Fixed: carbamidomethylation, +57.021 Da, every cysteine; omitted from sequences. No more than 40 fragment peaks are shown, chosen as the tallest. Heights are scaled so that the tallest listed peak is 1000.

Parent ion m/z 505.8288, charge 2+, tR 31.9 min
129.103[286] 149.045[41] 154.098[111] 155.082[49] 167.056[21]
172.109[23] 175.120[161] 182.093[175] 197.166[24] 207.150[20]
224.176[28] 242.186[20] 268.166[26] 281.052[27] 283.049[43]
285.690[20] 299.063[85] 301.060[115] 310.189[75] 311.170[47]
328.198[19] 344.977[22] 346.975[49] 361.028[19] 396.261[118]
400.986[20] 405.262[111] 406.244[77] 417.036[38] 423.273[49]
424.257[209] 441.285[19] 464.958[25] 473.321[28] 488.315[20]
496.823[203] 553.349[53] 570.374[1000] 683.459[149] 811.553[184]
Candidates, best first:
- QAKIPGLKR, 0.99
Modifications: none; Chemical formula: C45H83N15O11; Mass error: +3.4 ppm; Matched intensity: 69%; Bonds covered: 5 of 8; From protein: Reticulon-4 (RTN4, Q9NQC3); Position in protein: 1181-1189; Organism: Homo sapiens
What each peak is: y1 +R 175.120, y4 +GLK 473.321, y5 +P 570.374, y5²⁺ 285.690, y6 +I 683.459, y7 +K 811.553, b3 +QAK 328.198, b4 +I 441.285, y5-NH3 553.349, b2-H2O 182.093, b3-H2O 310.189, b3-NH3 311.170, b4-H2O 423.273, b4-NH3 424.257, a2 172.109, precursor-H2O²⁺ 496.823, internal-PG 155.082, internal-KI 242.186, internal-IPG 268.166, internal-KIPG 396.261

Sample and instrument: Source organism: Homo sapiens. Fragmented by HCD.